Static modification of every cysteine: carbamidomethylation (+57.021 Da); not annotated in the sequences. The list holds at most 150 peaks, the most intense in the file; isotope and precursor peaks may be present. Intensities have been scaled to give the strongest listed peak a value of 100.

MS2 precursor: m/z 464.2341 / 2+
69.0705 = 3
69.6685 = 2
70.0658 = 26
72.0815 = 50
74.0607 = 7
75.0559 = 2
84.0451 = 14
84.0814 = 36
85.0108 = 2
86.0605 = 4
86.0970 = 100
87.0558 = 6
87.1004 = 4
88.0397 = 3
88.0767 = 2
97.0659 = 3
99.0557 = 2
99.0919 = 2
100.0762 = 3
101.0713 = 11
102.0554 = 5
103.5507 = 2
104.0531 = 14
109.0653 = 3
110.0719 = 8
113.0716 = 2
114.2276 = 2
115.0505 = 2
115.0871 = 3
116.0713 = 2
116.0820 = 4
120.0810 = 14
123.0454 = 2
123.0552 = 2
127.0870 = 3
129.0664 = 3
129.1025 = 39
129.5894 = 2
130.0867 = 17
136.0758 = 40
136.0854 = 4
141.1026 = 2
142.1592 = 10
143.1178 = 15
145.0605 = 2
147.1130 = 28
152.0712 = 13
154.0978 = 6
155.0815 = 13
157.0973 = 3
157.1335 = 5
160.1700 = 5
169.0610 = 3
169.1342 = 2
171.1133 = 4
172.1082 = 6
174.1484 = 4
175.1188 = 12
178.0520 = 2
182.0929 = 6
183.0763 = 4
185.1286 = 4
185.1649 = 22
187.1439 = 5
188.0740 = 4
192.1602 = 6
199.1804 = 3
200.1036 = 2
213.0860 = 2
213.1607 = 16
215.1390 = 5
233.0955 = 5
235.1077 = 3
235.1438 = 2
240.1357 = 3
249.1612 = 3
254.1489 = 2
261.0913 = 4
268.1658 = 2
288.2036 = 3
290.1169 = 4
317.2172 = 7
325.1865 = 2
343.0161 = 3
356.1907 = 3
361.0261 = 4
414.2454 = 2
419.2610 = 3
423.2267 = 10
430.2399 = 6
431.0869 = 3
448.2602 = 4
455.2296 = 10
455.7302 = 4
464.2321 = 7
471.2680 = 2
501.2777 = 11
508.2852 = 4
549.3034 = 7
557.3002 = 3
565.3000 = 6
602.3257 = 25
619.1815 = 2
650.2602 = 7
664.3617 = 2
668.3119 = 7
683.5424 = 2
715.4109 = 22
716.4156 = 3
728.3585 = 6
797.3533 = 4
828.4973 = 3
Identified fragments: y_1 147.11, y_3 317.22, y_5 565.30, y_6 728.36, b_2 200.10, y_1-H2O 129.10, y_1-NH3 130.09, y_6-CH4SO 664.36, b_2-H2O 182.09, b_2-NH3 183.08, b_6-H2O 650.26, a_1 101.07, a_2 172.11, p-H2O^2+ 455.23, p^2+ 464.23, imm. T 74.06, imm. Q-NH3 84.05, imm. K-NH3 84.08, imm. L/I 86.10, imm. M 104.05, imm. Y 136.08, imm. L/I iso1 87.10, p-H2O^2+ iso1 455.73
Putative IDs:
1. QAYTM[+15.9949]GIK 0.95
Mods: oxidation on M5
Share of listed intensity explained: 43%
From protein: Glucosamine-6-phosphate deaminase (nagB, B0MGE9)
Location: 195-202
Residues the ladder does not order: Q1-A2, T4-M5, G6-I7

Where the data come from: The study's record names Anaerostipes caccae and Pseudoramibacter alactolyticus. Sample details: material: cells; time: mid-exponential phase. Proteolysis: trypsin. Instrument: Q Exactive (fragmentation by HCD).